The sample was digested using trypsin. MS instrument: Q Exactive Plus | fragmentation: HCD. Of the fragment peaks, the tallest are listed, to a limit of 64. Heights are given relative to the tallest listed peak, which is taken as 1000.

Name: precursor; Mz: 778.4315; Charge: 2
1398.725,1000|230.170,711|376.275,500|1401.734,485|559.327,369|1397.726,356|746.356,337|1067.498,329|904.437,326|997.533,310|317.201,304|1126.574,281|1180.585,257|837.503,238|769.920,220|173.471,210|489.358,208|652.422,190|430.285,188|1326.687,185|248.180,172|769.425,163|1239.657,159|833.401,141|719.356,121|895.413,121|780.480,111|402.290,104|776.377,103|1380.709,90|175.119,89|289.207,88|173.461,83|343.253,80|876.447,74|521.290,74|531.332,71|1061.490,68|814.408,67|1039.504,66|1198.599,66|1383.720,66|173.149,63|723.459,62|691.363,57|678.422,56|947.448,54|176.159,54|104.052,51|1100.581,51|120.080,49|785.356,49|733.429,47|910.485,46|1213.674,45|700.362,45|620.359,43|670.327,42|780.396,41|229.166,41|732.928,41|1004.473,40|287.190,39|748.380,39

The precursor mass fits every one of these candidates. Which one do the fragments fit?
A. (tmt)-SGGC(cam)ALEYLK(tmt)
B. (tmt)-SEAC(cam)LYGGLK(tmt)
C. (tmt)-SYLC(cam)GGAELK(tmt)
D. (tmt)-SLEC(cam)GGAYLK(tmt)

D, (tmt)-SLEC(cam)GGAYLK(tmt). Matches among the b and y ions: 8 for A, 6 for B, 6 for C and 18 for D.

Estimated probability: 99%
Interpreted peaks: 230.170 = whole tag, 289.207 = a1, 317.201 = b1, 376.275 = y1, 402.290 = a2, 430.285 = b2, 489.358 = y2, 531.332 = a3, 559.327 = b3, 652.422 = y3, 691.363 = a4, 719.356 = b4, 723.459 = y4, 748.380 = a5, 769.425 = precursor-H2O++, 769.920 = precursor-NH3++, 776.377 = b5, 780.480 = y5, 833.401 = b6, 837.503 = y6, 876.447 = a7, 904.437 = b7, 997.533 = y7, 1039.504 = a8, 1067.498 = b8, 1126.574 = y8, 1180.585 = b9, 1239.657 = y9